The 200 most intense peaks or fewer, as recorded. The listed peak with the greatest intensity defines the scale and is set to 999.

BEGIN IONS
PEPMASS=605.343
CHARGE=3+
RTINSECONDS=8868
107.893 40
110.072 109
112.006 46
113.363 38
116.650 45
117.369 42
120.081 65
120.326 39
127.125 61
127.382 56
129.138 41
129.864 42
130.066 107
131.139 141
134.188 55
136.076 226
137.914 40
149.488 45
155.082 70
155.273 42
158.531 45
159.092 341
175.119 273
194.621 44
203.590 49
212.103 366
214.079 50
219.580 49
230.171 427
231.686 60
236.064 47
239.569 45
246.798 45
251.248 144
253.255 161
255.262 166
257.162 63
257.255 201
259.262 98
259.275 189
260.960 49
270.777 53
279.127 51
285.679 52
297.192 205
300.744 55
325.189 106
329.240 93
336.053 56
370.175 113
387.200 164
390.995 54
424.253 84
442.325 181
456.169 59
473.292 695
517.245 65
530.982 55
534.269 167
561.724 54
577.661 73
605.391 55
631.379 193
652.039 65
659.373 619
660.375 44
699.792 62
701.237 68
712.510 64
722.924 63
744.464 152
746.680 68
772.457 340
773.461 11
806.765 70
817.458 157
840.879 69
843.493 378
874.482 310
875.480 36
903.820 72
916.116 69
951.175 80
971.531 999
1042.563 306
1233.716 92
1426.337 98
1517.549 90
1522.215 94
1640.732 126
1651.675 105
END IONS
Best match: DK(tmt)WLAPGGLIFPDR 99%
PTMs: a TMT 6/10/11-plex tag on K2
Elemental formula: C83[13C]4H133N20[15N]O21
Calculated monoisotopic mass: 1813.0089 Da
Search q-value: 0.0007
Protein: type I protein arginine methyltransferase (MGAL_10B094014, A0A8B6E7Z6)
Protein positions: 167-180
Species: Mytilus galloprovincialis
Residues the ladder does not order: D1-K2, G8-I10, P12-D13
Peak annotations:
175.119  y1
387.200  y3
534.269  y4
817.458  y7
874.482  y8
971.531  y9
1042.563  y10
473.292  b2
659.373  b3
772.457  b4
843.493  b5
370.175  y3-NH3
517.245  y4-NH3
631.379  a3
744.464  a4
155.082  PG internal
212.103  PGG internal
325.189  PGGL internal
120.081  immonium F
159.092  immonium W
230.171  whole tag
127.125  reporter ion
129.138  reporter ion
131.139  reporter ion
660.375  b3 iso1
773.461  b4 iso1
875.480  y8 iso1

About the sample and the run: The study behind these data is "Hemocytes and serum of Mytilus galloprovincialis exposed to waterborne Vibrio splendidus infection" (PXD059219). Sample origin: Mytilus galloprovincialis. The sample: run type: fraction series; material: hemocytes; tmt mix: 5 control and 5 Vibrio splendidus infected pools; fraction: high pH fraction 6. The digest was prepared with trypsin. Instrument of acquisition: LTQ Orbitrap Elite.